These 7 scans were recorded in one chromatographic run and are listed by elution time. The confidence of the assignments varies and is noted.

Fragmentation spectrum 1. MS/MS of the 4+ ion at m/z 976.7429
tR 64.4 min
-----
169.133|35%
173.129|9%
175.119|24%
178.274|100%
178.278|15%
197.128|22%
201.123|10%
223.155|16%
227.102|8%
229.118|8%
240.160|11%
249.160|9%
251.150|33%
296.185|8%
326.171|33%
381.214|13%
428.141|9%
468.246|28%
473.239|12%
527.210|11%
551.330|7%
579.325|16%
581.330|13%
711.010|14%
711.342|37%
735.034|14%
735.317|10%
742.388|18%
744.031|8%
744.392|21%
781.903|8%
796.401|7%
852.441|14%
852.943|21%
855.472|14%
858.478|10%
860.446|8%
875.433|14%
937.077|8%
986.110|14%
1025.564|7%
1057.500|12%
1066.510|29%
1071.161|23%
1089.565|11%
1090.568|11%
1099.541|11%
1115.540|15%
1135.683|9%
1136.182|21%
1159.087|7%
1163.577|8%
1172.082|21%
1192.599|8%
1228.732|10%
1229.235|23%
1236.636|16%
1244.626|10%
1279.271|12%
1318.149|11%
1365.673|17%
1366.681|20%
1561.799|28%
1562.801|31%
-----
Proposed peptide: HLTNLYLEDKPEHIS[Dehydrated]QDDVLPVEFLTMYISYAK (confidence 35%); HLTNLYLEDKPEHISQD[Dehydrated]DVLPVEFLTMYISYAK (confidence 25%); HLTNLYLEDKPEHISQDD[Dehydrated]VLPVEFLTMYISYAK (confidence 25%)
From protein: DNA replication licensing factor MCM4 (MCM4, P30665)
Explained peaks (best match):
-----
169.133|35% = ?
173.129|9% = ?
175.119|24% = ?
178.274|100% = ?
178.278|15% = ?
197.128|22% = ?
201.123|10% = y2-NH3
223.155|16% = a2
227.102|8% = ?
229.118|8% = ?
240.160|11% = ?
249.160|9% = ?
251.150|33% = b2
296.185|8% = ?
326.171|33% = int. PVE
381.214|13% = y3
428.141|9% = int. S[Dehydrated]QDD
468.246|28% = y4
473.239|12% = int. PVEF
527.210|11% = ?
551.330|7% = a5
579.325|16% = b5
581.330|13% = y5
711.010|14% = b18+++
711.342|37% = ?
735.034|14% = ?
735.317|10% = ?
742.388|18% = b6
744.031|8% = b19+++
744.392|21% = y6
781.903|8% = ?
796.401|7% = ?
852.441|14% = b14++
852.943|21% = b14++ isotope
855.472|14% = b7
858.478|10% = ?
860.446|8% = ?
875.433|14% = y7
937.077|8% = ?
986.110|14% = ?
1025.564|7% = ?
1057.500|12% = b18-NH3++
1066.510|29% = ?
1071.161|23% = ?
1089.565|11% = y9
1090.568|11% = y9 isotope
1099.541|11% = b9
1115.540|15% = b19++
1135.683|9% = ?
1136.182|21% = ?
1159.087|7% = ?
1163.577|8% = b20-NH3++
1172.082|21% = b20++
1192.599|8% = ?
1228.732|10% = ?
1229.235|23% = ?
1236.636|16% = y10
1244.626|10% = ?
1279.271|12% = ?
1318.149|11% = ?
1365.673|17% = y11
1366.681|20% = y11 isotope
1561.799|28% = y13
1562.801|31% = y13 isotope
-----

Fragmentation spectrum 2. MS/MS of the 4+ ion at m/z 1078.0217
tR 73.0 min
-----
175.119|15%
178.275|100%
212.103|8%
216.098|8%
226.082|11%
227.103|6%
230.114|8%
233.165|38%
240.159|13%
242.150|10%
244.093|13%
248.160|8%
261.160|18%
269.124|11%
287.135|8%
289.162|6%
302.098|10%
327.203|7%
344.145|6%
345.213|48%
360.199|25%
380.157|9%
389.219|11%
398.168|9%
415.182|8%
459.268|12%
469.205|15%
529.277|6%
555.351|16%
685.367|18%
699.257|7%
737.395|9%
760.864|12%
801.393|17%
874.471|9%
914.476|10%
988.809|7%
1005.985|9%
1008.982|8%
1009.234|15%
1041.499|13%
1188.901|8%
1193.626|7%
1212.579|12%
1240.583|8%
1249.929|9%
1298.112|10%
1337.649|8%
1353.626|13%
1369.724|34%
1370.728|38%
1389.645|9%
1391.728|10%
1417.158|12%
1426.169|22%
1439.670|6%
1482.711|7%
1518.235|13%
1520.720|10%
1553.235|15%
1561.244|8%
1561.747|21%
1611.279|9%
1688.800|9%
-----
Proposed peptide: FLQGTQADDLVSAIQQNANHFTELFC[Trioxidation]RAIDNNMPLPTK (confidence 40%)
Explained peaks:
-----
175.119|15% = ?
178.275|100% = ?
212.103|8% = ?
216.098|8% = ?
226.082|11% = ?
227.103|6% = ?
230.114|8% = ?
233.165|38% = a2
240.159|13% = ?
242.150|10% = ?
244.093|13% = ?
248.160|8% = y2
261.160|18% = b2
269.124|11% = int. QGT-H2O
287.135|8% = int. QGT
289.162|6% = ?
302.098|10% = int. ADD
327.203|7% = y3-H2O
344.145|6% = int. DDL
345.213|48% = y3
360.199|25% = ?
380.157|9% = ?
389.219|11% = b3
398.168|9% = ?
415.182|8% = int. ADDL
459.268|12% = ?
469.205|15% = ?
529.277|6% = b5-H2O
555.351|16% = y5
685.367|18% = y12++
699.257|7% = ?
737.395|9% = ?
760.864|12% = y13++
801.393|17% = ?
874.471|9% = ?
914.476|10% = y8
988.809|7% = ?
1005.985|9% = y17++
1008.982|8% = ?
1009.234|15% = ?
1041.499|13% = ?
1188.901|8% = ?
1193.626|7% = ?
1212.579|12% = ?
1240.583|8% = y21++
1249.929|9% = ?
1298.112|10% = ?
1337.649|8% = ?
1353.626|13% = ?
1369.724|34% = y12
1370.728|38% = y12 isotope
1389.645|9% = ?
1391.728|10% = ?
1417.158|12% = y24-NH3++
1426.169|22% = ?
1439.670|6% = ?
1482.711|7% = ?
1518.235|13% = ?
1520.720|10% = y13
1553.235|15% = ?
1561.244|8% = y27++
1561.747|21% = y27++ isotope
1611.279|9% = ?
1688.800|9% = ?
-----

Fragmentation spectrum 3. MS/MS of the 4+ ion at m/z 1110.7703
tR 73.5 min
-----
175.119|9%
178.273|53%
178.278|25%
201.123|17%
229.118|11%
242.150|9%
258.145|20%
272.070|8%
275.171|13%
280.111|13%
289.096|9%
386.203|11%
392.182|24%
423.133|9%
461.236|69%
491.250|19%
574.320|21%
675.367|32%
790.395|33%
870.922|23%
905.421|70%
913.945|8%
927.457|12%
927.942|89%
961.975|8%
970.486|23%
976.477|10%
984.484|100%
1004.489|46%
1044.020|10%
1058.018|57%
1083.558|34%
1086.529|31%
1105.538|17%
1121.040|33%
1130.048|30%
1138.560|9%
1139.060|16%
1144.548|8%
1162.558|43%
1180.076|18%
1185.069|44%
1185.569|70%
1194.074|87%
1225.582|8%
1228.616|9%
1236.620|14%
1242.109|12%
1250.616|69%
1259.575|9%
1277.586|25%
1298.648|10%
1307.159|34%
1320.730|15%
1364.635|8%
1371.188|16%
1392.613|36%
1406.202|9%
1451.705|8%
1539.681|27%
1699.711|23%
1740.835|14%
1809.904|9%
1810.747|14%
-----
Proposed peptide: DIYVLDAHRPW[Dioxidation]NLDNIFGSQIIQC[Carbamidomethyl]FDDGTVDDTLGEQK (confidence 80%)
Explained peaks:
-----
175.119|9% = ?
178.273|53% = ?
178.278|25% = ?
201.123|17% = a2
229.118|11% = b2
242.150|9% = int. QI
258.145|20% = y2-NH3
272.070|8% = ?
275.171|13% = y2
280.111|13% = ?
289.096|9% = int. QC[Carbamidomethyl]
386.203|11% = y3-H2O
392.182|24% = b3
423.133|9% = int. C[Carbamidomethyl]FD
461.236|69% = y4
491.250|19% = b4
574.320|21% = y5
675.367|32% = y6
790.395|33% = b7
870.922|23% = b14++
905.421|70% = y8
913.945|8% = ?
927.457|12% = b8
927.942|89% = b15++
961.975|8% = ?
970.486|23% = ?
976.477|10% = ?
984.484|100% = b16++
1004.489|46% = y9
1044.020|10% = ?
1058.018|57% = b17++
1083.558|34% = b9
1086.529|31% = b18++
1105.538|17% = y10
1121.040|33% = b19-H2O++
1130.048|30% = b19++
1138.560|9% = ?
1139.060|16% = ?
1144.548|8% = y11-H2O
1162.558|43% = y11
1180.076|18% = ?
1185.069|44% = b20-H2O++
1185.569|70% = b20-NH3++
1194.074|87% = b20++
1225.582|8% = ?
1228.616|9% = ?
1236.620|14% = ?
1242.109|12% = b21-NH3++
1250.616|69% = b21++
1259.575|9% = y12-H2O
1277.586|25% = y12
1298.648|10% = b22-NH3++
1307.159|34% = b22++
1320.730|15% = ?
1364.635|8% = ?
1371.188|16% = b23++
1392.613|36% = y13
1406.202|9% = ?
1451.705|8% = ?
1539.681|27% = y14
1699.711|23% = y15
1740.835|14% = b14
1809.904|9% = ?
1810.747|14% = y16-NH3
-----

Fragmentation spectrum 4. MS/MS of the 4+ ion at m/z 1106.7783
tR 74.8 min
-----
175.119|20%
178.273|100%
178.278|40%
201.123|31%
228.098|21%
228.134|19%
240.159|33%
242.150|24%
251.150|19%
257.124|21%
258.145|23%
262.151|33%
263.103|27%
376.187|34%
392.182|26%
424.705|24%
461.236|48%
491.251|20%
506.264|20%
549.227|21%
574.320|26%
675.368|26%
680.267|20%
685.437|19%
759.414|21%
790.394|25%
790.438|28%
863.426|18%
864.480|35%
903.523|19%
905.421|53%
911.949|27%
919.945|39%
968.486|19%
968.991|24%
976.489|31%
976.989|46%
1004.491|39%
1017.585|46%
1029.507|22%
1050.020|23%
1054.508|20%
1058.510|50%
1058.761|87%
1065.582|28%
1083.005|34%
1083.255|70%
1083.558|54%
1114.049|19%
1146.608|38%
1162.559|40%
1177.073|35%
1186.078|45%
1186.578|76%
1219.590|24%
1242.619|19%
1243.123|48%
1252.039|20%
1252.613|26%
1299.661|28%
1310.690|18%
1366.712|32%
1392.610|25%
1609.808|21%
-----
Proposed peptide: DIYVLDAHRPW[Oxidation]NLDNIFGSQIIQC[Carbamidomethyl]FDDGTVDDTLGEQK (confidence 35%)
Explained peaks:
-----
175.119|20% = ?
178.273|100% = ?
178.278|40% = ?
201.123|31% = a2
228.098|21% = ?
228.134|19% = ?
240.159|33% = ?
242.150|24% = ?
251.150|19% = ?
257.124|21% = ?
258.145|23% = y2-NH3
262.151|33% = ?
263.103|27% = ?
376.187|34% = ?
392.182|26% = b3
424.705|24% = ?
461.236|48% = y4
491.251|20% = b4
506.264|20% = ?
549.227|21% = ?
574.320|26% = y5
675.368|26% = y6
680.267|20% = ?
685.437|19% = ?
759.414|21% = ?
790.394|25% = b7
790.438|28% = ?
863.426|18% = ?
864.480|35% = ?
903.523|19% = ?
905.421|53% = y8
911.949|27% = ?
919.945|39% = b15++
968.486|19% = ?
968.991|24% = ?
976.489|31% = b16++
976.989|46% = b16++ isotope
1004.491|39% = y9
1017.585|46% = ?
1029.507|22% = ?
1050.020|23% = b17++
1054.508|20% = ?
1058.510|50% = ?
1058.761|87% = ?
1065.582|28% = ?
1083.005|34% = ?
1083.255|70% = ?
1083.558|54% = b9
1114.049|19% = ?
1146.608|38% = ?
1162.559|40% = y11
1177.073|35% = b20-H2O++
1186.078|45% = b20++
1186.578|76% = b20++ isotope
1219.590|24% = ?
1242.619|19% = b21++
1243.123|48% = b21++ isotope
1252.039|20% = ?
1252.613|26% = ?
1299.661|28% = ?
1310.690|18% = ?
1366.712|32% = ?
1392.610|25% = y13
1609.808|21% = b13
-----

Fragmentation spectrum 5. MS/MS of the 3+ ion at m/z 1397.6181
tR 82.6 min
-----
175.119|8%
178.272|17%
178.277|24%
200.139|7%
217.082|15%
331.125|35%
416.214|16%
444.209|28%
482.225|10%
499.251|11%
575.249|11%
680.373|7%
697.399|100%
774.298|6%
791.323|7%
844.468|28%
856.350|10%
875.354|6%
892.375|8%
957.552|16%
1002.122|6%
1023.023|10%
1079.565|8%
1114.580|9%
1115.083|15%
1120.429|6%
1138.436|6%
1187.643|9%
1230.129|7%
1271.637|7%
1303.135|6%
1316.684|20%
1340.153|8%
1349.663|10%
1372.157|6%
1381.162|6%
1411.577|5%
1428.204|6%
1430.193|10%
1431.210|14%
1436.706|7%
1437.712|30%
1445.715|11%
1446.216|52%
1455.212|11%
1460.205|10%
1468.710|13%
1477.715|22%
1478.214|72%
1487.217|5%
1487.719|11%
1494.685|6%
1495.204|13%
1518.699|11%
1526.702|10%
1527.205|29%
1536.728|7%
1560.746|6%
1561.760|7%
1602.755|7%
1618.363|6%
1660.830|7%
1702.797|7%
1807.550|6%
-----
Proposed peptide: SENLMDTTMDPPS[Phospho]SM[Oxidation]NDALREVVEDETELFPPNLTR isolated at M+1 (confidence 40%); SENLMDTTMDPPSS[Phospho]M[Oxidation]NDALREVVEDETELFPPNLTR isolated at M+1 (confidence 40%)
Explained peaks (best match):
-----
175.119|8% = y1
178.272|17% = ?
178.277|24% = ?
200.139|7% = ?
217.082|15% = b2
331.125|35% = b3
416.214|16% = a4
444.209|28% = b4
482.225|10% = ?
499.251|11% = ?
575.249|11% = b5
680.373|7% = y6-NH3
697.399|100% = y6
774.298|6% = b7-NH3
791.323|7% = b7
844.468|28% = y7
856.350|10% = ?
875.354|6% = ?
892.375|8% = b8
957.552|16% = y8
1002.122|6% = ?
1023.023|10% = ?
1079.565|8% = ?
1114.580|9% = y19++
1115.083|15% = y19++ isotope
1120.429|6% = b10-H2O
1138.436|6% = b10
1187.643|9% = y10
1230.129|7% = ?
1271.637|7% = ?
1303.135|6% = ?
1316.684|20% = y11
1340.153|8% = ?
1349.663|10% = ?
1372.157|6% = ?
1381.162|6% = ?
1411.577|5% = ?
1428.204|6% = ?
1430.193|10% = ?
1431.210|14% = ?
1436.706|7% = ?
1437.712|30% = ?
1445.715|11% = ?
1446.216|52% = ?
1455.212|11% = ?
1460.205|10% = ?
1468.710|13% = ?
1477.715|22% = y26-H3PO4++
1478.214|72% = y26-H3PO4++ isotope
1487.217|5% = ?
1487.719|11% = ?
1494.685|6% = ?
1495.204|13% = ?
1518.699|11% = ?
1526.702|10% = y26++
1527.205|29% = y26++ isotope
1536.728|7% = ?
1560.746|6% = y13
1561.760|7% = y13 isotope
1602.755|7% = ?
1618.363|6% = ?
1660.830|7% = ?
1702.797|7% = ?
1807.550|6% = ?
-----

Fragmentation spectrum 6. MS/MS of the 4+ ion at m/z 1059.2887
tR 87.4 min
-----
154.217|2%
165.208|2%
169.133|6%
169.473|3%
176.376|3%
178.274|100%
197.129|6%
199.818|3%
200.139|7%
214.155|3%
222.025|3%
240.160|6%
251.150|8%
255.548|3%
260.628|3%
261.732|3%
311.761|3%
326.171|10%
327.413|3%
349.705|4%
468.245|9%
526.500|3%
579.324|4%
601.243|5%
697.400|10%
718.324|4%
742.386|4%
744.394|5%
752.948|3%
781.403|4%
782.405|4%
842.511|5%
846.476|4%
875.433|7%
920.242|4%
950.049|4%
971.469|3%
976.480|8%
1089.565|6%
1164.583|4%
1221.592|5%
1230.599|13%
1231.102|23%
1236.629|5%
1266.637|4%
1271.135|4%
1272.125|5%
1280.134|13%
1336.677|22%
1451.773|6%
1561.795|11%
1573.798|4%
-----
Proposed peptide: LAKHLTNLYLEDKPEHISQDDVLPVEFLTMYISYAK (confidence 60%)
Explained peaks:
-----
154.217|2% = ?
165.208|2% = ?
169.133|6% = ?
169.473|3% = ?
176.376|3% = ?
178.274|100% = ?
197.129|6% = ?
199.818|3% = ?
200.139|7% = y2-H2O
214.155|3% = ?
222.025|3% = ?
240.160|6% = ?
251.150|8% = ?
255.548|3% = ?
260.628|3% = ?
261.732|3% = ?
311.761|3% = ?
326.171|10% = int. PVE
327.413|3% = ?
349.705|4% = ?
468.245|9% = y4
526.500|3% = ?
579.324|4% = ?
601.243|5% = ?
697.400|10% = ?
718.324|4% = ?
742.386|4% = ?
744.394|5% = y6
752.948|3% = ?
781.403|4% = y13++
782.405|4% = ?
842.511|5% = ?
846.476|4% = ?
875.433|7% = y7
920.242|4% = ?
950.049|4% = ?
971.469|3% = ?
976.480|8% = y8
1089.565|6% = y9
1164.583|4% = ?
1221.592|5% = ?
1230.599|13% = ?
1231.102|23% = ?
1236.629|5% = y10
1266.637|4% = ?
1271.135|4% = ?
1272.125|5% = ?
1280.134|13% = ?
1336.677|22% = ?
1451.773|6% = ?
1561.795|11% = y13
1573.798|4% = ?
-----

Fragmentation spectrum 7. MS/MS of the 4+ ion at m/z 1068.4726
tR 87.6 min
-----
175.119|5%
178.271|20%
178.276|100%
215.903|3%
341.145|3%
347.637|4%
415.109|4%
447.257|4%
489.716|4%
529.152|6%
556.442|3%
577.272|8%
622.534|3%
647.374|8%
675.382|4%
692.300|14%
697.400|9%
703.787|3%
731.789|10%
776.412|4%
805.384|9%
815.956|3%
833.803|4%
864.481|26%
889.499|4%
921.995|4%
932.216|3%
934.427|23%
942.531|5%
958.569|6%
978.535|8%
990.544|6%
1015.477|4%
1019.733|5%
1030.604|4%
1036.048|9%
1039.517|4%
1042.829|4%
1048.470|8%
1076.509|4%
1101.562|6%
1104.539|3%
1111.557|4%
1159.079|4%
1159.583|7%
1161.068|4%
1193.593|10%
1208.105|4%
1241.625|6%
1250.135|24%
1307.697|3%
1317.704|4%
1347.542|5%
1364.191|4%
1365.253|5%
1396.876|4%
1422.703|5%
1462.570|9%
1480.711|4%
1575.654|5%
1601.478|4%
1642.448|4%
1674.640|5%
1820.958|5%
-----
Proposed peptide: RQYEDLENS[Phospho]DDDLLS[Phospho]DMDIDPLREELTLESLSNVK isolated at M+1 (confidence 99%)
Molecular formula: C172H279N45O75P2S; Calculated monoisotopic mass: 4268.8597 Da; From protein: DNA replication licensing factor MCM2 (MCM2, P29469)
Explained peaks:
-----
175.119|5% = ?
178.271|20% = ?
178.276|100% = ?
215.903|3% = ?
341.145|3% = ?
347.637|4% = ?
415.109|4% = ?
447.257|4% = y4
489.716|4% = ?
529.152|6% = ?
556.442|3% = ?
577.272|8% = b4
622.534|3% = ?
647.374|8% = y6
675.382|4% = ?
692.300|14% = b5
697.400|9% = ?
703.787|3% = ?
731.789|10% = b12-H3PO4++
776.412|4% = y7
805.384|9% = b6
815.956|3% = y14++
833.803|4% = ?
864.481|26% = y15++
889.499|4% = y8
921.995|4% = y16++
932.216|3% = ?
934.427|23% = b7
942.531|5% = ?
958.569|6% = ?
978.535|8% = y17++
990.544|6% = y9
1015.477|4% = ?
1019.733|5% = ?
1030.604|4% = ?
1036.048|9% = y18++
1039.517|4% = ?
1042.829|4% = ?
1048.470|8% = b8
1076.509|4% = ?
1101.562|6% = y19++
1104.539|3% = ?
1111.557|4% = ?
1159.079|4% = y20++
1159.583|7% = y20++ isotope
1161.068|4% = ?
1193.593|10% = y21-H3PO4++
1208.105|4% = ?
1241.625|6% = ?
1250.135|24% = y22-H3PO4++
1307.697|3% = ?
1317.704|4% = ?
1347.542|5% = b11-H3PO4
1364.191|4% = y24-H3PO4++
1365.253|5% = ?
1396.876|4% = ?
1422.703|5% = ?
1462.570|9% = b12-H3PO4
1480.711|4% = ?
1575.654|5% = b13-H3PO4
1601.478|4% = ?
1642.448|4% = ?
1674.640|5% = ?
1820.958|5% = ?
-----

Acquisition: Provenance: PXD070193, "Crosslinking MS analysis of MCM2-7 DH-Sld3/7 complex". In terms of species, the sample is from Saccharomyces cerevisiae. Experimental condition: run type: fraction series; material: purified MCM2-7 double hexamer-Sld3/Sld7 protein complex; treatment: BS3 crosslinking; dose: 5 mM BS3; extract: tryptic peptides, size exclusion enriched crosslinked peptides; fraction: SEC fraction 5. Digest: trypsin. Recorded on Orbitrap Fusion Lumos.